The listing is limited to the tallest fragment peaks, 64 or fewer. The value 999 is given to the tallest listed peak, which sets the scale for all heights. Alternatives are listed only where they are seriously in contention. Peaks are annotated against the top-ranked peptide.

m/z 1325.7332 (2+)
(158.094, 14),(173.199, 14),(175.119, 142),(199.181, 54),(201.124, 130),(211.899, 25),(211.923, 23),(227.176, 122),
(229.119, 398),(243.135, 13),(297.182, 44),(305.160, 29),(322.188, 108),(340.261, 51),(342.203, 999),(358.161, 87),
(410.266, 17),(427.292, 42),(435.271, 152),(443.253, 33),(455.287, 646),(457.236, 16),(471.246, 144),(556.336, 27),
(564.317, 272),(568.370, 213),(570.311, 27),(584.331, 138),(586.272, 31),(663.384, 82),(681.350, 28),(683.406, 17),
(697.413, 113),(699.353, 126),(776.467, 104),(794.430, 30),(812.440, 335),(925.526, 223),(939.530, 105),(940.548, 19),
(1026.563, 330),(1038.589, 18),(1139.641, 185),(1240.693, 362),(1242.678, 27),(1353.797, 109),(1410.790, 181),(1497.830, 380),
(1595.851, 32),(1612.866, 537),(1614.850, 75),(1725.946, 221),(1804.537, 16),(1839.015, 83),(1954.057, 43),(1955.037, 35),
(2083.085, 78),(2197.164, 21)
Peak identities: 342.203 -> b(3), 455.287 -> b(4), 1612.866 -> y(14), 229.119 -> b(2), 1497.830 -> y(13), 1240.693 -> y(10), 812.440 -> b(7), 1026.563 -> y(8), 564.317 -> y(4), 925.526 -> b(8), 1725.946 -> y(15), 568.370 -> b(5), 1139.641 -> y(9), 435.271 -> y(3), 471.246 -> int. IIED, 175.119 -> y(1), 201.124 -> a(2), 227.176 -> int. IL, 697.413 -> b(6), 322.188 -> y(2), 939.530 -> y(7), 776.467 -> y(6), 358.161 -> int. IED, 1839.015 -> y(16), 663.384 -> y(5), 2083.085 -> y(18), 199.181 -> int. IL-CO, 340.261 -> int. ILI, 1954.057 -> y(17), 427.292 -> a(4), 794.430 -> b(7)-H2O, 305.160 -> y(2)-NH3, 158.094 -> y(1)-NH3, 243.135 -> int. IE
Shortlist:
  DILIIEDIIDSGLTLSYLVELFR - 99%
Modified residues: none; Formula: C123H200N26O38; Precursor mass error: +0.1 ppm; Share of listed intensity explained: 86%; Cleavages seen: 19 of 22; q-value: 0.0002; From protein: Hypoxanthine-guanine phosphoribosyltransferase (hprT, P37472); Location: 94-116; Order not fixed by the main ion series: D1-I2, S11-L13

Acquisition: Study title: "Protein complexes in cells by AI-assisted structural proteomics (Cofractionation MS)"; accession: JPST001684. Taxon: Bacillus subtilis subsp. subtilis str. 168. Sample conditions: strain: 168. Digestion: trypsin. The experiment used Q Exactive as its mass spectrometer.